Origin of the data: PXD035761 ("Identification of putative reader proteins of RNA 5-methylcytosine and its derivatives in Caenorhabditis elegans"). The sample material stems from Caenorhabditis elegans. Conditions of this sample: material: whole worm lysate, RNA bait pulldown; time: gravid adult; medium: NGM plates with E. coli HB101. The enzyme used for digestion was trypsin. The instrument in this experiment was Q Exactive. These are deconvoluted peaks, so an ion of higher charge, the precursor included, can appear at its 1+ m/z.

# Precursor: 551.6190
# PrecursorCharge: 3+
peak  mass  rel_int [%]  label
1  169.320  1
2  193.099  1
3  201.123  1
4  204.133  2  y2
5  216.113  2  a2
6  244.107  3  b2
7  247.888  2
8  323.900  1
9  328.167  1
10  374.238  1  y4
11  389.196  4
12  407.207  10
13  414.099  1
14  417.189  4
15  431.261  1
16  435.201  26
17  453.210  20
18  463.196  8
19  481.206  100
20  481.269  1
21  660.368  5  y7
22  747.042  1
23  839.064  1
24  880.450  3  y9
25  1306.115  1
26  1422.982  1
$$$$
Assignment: GWAPTFIGYSAQGLGK
Confidence: highly likely
Next best: -
Chemical formula: C78H113N19O21; Monoisotopic mass: 1651.8358 Da; Intensity explained: 8%; Stretches of unproven order: G1-W2, A3-I7, G8-Y9, S10-Q12, G13-L14, G15-K16